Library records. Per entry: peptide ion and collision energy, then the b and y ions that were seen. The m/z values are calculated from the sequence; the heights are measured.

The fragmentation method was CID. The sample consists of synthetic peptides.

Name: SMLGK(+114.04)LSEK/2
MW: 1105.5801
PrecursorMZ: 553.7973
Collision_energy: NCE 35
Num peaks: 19
219.08 24 b2
276.16 4 y2
332.16 10 b3
359.71 3 y5++
363.19 19 y3
388.22 3 y6++
389.19 2 b4
416.22 4 b7++
444.76 100 y7++
476.27 23 y4
480.74 2 b8++
510.28 11 y8++
631.32 13 b5
718.41 10 y5
744.41 16 b6
775.43 80 y6
831.44 6 b7
888.51 61 y7
960.48 12 b8

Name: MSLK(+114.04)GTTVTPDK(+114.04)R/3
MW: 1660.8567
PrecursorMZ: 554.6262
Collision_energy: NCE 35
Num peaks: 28
209.13 1 y2++
219.08 3 b2
315.17 40 y4++
332.16 3 b3
365.70 35 y5++
415.23 5 y6++
417.26 31 y2
465.75 4 y7++
466.75 8 b8++
516.28 4 y8++
517.27 34 b9++
532.28 5 y3
544.79 6 y9++
574.30 9 b4
623.31 7 b11++
629.34 100 y4
631.32 5 b5
665.86 8 y10++
722.40 18 y11++
730.38 38 y5
732.37 8 b6
744.38 1 b12++
765.92 15 y12++
829.45 4 y6
833.42 9 b7
930.50 1 y7
932.49 12 b8
1033.53 8 b9

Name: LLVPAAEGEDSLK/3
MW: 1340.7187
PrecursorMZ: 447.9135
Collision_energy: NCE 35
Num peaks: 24
130.60 3 y2++
147.11 12 y1
174.12 1 y3++
227.18 33 b2
231.63 28 y4++
260.20 2 y2
296.15 3 y5++
324.66 33 y6++
326.24 39 b3
389.18 30 y7++
423.30 5 b4
424.70 19 y8++
460.22 1 y9++
462.26 26 y4
494.33 54 b5
508.75 56 y10++
558.28 100 y11++
565.37 81 b6
591.30 30 y5
614.82 6 y12++
648.32 94 y6
694.41 27 b7
751.43 4 b8
777.36 13 y7